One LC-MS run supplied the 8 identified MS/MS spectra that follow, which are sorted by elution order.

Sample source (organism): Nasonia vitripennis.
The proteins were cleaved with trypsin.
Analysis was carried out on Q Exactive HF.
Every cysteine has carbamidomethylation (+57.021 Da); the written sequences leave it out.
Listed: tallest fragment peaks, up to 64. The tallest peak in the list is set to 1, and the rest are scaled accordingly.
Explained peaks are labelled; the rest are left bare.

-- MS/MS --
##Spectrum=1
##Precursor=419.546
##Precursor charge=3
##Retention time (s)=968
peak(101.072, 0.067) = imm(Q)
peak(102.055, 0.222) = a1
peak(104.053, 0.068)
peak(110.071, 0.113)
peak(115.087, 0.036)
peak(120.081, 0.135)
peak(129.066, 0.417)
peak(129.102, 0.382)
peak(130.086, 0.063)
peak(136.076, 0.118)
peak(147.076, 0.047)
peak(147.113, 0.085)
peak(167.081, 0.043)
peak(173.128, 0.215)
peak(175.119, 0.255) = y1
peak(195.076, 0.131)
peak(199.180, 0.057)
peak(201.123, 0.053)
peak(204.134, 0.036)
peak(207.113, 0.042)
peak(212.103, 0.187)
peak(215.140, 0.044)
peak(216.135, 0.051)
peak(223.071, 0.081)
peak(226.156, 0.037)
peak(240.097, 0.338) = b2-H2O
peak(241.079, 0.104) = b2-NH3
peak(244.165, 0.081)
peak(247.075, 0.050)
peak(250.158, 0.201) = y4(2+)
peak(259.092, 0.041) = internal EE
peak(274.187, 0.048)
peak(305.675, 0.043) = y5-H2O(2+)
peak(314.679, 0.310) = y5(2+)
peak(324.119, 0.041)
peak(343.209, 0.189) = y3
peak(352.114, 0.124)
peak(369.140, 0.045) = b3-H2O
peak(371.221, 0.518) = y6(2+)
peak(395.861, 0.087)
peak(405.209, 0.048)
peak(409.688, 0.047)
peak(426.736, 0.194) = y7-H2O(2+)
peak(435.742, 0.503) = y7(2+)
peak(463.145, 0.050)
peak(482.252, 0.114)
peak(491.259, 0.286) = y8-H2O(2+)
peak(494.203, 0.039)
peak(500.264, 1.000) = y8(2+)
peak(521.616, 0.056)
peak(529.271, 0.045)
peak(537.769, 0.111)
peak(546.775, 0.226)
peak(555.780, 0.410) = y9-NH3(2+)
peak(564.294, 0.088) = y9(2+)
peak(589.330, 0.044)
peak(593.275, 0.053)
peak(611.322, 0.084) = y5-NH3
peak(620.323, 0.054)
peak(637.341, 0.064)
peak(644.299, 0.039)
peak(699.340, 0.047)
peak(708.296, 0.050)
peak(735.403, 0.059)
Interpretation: EQEELERPAR (near certain)
Share of listed intensity explained: 55%; Bonds covered: 8 of 9; Order taken from the database: P8-A9

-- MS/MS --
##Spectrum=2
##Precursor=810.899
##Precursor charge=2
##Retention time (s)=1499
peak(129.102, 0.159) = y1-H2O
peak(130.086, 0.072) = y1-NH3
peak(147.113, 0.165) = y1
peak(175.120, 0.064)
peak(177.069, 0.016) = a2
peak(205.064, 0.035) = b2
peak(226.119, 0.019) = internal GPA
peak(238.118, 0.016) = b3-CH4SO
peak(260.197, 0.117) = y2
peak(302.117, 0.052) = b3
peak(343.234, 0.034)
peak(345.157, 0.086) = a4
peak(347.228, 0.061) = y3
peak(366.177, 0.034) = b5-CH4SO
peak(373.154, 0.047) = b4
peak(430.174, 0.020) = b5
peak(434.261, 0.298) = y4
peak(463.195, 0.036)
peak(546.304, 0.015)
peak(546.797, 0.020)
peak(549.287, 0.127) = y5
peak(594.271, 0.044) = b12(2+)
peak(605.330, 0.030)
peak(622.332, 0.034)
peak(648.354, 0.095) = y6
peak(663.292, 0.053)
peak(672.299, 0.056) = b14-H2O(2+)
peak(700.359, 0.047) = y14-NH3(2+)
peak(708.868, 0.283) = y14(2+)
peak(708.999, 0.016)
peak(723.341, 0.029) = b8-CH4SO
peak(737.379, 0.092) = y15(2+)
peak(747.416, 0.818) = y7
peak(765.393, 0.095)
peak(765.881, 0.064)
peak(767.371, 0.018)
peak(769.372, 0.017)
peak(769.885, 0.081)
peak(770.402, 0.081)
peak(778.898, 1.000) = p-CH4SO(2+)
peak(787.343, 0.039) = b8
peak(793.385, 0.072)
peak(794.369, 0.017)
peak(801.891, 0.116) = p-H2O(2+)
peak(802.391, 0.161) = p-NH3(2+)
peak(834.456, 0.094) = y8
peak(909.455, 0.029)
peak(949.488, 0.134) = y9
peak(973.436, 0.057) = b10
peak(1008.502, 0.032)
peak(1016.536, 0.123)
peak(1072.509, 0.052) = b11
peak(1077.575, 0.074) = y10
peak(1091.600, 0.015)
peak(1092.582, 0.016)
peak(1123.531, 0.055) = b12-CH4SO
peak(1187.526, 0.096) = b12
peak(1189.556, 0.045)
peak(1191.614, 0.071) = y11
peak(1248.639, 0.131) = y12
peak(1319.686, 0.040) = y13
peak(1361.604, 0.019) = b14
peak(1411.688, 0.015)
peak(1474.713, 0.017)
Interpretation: M(ox)GPAGNKDSVVDSSLK (near certain)
Share of listed intensity explained: 83%; Bonds covered: 15 of 15; Order taken from the database: none

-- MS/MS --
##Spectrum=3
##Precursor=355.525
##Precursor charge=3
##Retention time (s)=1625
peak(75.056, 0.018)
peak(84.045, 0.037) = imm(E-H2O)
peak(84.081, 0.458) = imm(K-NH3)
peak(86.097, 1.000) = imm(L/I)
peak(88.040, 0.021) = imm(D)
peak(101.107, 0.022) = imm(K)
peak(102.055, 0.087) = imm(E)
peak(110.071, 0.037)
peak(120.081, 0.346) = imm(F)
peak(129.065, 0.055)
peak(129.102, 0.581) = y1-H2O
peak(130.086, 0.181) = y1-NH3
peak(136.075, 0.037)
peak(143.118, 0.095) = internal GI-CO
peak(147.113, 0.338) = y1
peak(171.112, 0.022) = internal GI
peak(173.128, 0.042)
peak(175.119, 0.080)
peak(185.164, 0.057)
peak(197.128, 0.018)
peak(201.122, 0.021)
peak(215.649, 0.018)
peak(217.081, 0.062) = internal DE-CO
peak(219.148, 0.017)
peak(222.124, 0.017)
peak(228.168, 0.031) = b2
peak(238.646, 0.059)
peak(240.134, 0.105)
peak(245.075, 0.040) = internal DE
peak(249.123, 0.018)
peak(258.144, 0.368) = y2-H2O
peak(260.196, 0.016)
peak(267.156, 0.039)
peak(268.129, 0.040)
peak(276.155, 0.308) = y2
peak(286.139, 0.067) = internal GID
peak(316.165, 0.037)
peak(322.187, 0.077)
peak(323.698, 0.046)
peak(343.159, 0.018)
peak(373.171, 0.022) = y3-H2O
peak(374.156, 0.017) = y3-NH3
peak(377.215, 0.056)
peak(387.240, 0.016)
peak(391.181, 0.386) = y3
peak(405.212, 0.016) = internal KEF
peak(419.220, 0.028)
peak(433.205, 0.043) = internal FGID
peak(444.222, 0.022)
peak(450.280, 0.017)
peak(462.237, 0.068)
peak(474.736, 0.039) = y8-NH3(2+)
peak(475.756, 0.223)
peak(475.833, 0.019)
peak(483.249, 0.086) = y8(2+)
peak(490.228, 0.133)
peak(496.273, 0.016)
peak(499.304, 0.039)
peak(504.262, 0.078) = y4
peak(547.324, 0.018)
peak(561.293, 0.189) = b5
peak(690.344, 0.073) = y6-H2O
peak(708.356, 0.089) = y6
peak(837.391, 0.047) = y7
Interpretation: VKEFGIDEK (near certain)
Share of listed intensity explained: 77%; Bonds covered: 7 of 8; Order taken from the database: F4-G5

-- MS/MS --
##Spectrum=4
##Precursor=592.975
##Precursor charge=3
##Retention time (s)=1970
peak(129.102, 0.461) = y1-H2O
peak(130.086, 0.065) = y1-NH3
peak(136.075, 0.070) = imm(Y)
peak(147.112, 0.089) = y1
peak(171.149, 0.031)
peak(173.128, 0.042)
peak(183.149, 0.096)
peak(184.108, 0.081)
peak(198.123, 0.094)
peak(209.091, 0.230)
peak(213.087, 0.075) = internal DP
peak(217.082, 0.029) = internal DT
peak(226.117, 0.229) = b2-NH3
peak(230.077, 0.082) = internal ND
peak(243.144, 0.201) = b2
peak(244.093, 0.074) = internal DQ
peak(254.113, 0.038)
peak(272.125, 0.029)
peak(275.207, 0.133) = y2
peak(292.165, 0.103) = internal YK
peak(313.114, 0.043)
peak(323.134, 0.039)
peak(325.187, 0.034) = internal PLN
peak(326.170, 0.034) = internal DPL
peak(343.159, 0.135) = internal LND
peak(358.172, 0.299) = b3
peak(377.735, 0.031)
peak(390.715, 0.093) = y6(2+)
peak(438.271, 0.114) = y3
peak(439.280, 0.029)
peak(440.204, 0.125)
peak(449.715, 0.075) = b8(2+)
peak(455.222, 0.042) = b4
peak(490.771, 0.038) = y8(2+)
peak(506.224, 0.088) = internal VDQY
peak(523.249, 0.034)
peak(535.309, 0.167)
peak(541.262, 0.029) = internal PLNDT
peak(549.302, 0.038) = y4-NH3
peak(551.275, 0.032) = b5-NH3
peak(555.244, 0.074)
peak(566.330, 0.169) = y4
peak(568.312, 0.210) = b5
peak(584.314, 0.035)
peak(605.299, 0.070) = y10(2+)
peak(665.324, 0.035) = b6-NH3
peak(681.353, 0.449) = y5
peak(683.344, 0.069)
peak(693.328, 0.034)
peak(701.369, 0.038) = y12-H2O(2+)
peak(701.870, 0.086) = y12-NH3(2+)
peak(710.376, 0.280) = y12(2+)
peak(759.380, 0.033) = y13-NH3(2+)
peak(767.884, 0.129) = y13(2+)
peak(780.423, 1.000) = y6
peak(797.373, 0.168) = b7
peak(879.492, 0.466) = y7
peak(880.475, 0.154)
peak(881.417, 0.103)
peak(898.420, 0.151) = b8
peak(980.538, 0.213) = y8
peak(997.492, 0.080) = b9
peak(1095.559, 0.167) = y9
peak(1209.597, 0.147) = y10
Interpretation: NKDPLNDTVVDQYKK (near certain)
Share of listed intensity explained: 81%; Bonds covered: 13 of 14; Order taken from the database: N1-K2

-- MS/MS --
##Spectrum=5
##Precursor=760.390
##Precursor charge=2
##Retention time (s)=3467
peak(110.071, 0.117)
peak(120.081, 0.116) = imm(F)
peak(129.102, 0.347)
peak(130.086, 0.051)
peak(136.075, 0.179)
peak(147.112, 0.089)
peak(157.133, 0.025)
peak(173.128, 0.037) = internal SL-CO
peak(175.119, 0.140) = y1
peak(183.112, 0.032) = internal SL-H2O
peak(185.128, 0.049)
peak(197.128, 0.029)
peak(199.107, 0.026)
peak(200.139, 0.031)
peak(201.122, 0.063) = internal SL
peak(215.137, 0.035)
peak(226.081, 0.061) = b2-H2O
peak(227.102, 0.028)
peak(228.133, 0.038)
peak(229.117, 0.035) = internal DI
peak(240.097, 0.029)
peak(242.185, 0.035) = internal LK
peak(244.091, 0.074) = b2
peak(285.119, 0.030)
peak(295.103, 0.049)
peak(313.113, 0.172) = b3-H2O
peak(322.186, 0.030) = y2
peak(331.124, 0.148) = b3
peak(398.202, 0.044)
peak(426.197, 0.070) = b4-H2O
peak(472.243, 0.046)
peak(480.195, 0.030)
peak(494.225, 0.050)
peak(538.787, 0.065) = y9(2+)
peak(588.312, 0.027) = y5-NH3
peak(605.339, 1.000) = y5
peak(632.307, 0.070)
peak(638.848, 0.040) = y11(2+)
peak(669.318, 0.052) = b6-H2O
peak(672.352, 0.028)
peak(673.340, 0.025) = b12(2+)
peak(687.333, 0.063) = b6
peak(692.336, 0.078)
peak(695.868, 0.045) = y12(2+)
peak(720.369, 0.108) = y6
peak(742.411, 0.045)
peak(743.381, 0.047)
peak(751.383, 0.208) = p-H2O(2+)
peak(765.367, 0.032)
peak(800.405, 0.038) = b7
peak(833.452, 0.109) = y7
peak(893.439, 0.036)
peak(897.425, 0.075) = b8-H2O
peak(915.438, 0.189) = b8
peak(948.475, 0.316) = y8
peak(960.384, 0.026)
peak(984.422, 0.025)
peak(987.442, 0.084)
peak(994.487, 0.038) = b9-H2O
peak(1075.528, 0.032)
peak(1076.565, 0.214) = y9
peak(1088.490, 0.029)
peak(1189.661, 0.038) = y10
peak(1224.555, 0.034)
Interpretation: ENSLKDIDPSVFR (near certain)
Share of listed intensity explained: 66%; Bonds covered: 10 of 12; Order taken from the database: P9-V11

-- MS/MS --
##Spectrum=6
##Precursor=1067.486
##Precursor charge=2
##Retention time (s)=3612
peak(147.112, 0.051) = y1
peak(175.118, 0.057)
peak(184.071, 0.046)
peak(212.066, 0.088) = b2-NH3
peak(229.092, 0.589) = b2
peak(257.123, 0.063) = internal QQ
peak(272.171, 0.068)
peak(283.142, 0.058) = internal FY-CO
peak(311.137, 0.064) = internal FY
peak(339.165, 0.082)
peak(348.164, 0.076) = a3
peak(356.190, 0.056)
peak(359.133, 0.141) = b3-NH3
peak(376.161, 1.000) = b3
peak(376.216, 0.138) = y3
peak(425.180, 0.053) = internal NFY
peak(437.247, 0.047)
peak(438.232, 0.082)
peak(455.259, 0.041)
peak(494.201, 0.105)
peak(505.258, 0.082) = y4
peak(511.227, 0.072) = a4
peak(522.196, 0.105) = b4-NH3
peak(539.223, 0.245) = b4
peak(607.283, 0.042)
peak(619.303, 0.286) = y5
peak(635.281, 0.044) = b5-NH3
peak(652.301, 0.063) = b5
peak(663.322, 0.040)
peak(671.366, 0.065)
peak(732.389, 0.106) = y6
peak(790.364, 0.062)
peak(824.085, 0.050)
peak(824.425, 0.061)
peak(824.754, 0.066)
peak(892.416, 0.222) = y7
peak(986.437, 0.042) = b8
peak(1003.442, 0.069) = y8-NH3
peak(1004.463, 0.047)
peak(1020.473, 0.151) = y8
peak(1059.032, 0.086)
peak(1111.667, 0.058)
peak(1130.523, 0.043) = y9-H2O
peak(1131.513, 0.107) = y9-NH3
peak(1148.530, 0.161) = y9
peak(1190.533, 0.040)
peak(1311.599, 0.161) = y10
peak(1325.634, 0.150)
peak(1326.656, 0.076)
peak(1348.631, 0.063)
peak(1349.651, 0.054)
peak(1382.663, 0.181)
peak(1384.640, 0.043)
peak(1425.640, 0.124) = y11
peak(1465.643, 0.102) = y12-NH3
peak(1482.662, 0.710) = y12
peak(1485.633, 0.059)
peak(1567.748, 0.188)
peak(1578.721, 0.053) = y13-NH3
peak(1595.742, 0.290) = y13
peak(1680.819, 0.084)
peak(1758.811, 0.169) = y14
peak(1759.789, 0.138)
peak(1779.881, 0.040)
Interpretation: NNFYIGNYQQCINETQK (near certain)
Share of listed intensity explained: 72%; Bonds covered: 14 of 16; Order taken from the database: T15-Q16

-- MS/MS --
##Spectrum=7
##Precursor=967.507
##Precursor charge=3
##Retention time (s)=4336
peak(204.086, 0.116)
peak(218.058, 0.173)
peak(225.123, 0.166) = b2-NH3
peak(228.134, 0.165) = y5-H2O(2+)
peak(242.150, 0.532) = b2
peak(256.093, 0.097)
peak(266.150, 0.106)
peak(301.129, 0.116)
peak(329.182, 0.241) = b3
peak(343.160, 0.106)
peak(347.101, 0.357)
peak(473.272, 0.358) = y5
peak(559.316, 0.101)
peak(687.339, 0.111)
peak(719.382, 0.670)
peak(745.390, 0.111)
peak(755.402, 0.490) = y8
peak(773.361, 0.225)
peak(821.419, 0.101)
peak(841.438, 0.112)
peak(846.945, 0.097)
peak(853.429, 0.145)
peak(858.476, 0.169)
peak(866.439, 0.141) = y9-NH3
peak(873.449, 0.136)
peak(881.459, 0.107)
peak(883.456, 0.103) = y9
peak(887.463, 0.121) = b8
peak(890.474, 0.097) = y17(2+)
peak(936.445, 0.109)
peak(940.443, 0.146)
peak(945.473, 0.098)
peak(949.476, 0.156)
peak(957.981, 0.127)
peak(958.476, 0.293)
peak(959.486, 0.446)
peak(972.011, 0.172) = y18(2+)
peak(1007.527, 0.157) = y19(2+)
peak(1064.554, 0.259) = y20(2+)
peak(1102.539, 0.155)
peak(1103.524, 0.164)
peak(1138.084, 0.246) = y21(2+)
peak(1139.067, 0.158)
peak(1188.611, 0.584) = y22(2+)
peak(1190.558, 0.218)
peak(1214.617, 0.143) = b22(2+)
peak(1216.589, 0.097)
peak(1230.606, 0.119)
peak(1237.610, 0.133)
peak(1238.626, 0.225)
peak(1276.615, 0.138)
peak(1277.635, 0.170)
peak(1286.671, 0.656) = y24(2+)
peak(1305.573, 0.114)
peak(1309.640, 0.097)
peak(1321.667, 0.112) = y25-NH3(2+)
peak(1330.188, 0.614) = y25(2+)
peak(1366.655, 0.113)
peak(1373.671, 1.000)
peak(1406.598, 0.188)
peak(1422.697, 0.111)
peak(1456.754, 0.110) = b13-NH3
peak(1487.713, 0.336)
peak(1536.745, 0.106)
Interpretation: LQSPVTFNAYVRPACLSIQPNAPAGTK (very likely)
Share of listed intensity explained: 40%; Bonds covered: 11 of 26; Order taken from the database: L1-Q2, P4-V5, V11-I18, P20-A22, P23-K27

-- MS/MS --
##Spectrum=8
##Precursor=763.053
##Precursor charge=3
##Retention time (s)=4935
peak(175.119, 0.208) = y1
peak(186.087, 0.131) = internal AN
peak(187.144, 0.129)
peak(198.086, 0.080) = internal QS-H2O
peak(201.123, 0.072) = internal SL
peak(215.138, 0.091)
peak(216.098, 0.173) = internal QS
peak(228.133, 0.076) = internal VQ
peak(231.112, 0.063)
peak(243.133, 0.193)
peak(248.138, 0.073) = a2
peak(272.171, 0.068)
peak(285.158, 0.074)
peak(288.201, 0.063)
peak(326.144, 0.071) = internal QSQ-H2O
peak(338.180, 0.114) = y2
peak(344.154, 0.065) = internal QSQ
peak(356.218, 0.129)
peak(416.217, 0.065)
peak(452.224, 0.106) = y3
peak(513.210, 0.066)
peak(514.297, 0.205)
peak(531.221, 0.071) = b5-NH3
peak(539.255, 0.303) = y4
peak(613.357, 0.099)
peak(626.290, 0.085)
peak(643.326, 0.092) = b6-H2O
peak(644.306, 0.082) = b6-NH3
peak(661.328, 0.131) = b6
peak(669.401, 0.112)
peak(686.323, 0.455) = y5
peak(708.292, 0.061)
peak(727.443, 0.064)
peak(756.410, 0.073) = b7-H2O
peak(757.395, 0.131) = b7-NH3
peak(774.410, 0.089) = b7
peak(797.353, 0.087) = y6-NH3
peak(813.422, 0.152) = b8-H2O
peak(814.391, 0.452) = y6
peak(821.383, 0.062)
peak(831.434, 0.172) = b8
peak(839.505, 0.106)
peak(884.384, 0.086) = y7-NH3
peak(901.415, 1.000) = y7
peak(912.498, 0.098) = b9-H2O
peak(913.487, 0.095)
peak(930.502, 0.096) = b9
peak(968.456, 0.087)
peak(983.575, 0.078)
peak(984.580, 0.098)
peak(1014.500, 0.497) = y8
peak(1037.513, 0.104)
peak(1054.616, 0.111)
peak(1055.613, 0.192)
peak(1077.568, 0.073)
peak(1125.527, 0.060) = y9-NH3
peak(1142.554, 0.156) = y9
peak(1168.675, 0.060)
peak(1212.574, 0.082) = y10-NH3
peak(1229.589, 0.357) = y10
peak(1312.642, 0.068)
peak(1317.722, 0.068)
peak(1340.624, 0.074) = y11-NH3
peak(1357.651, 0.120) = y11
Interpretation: QFANSLLGVQSQLSQFSNYR (near certain)
Share of listed intensity explained: 69%; Bonds covered: 14 of 19; Order taken from the database: Q1-L6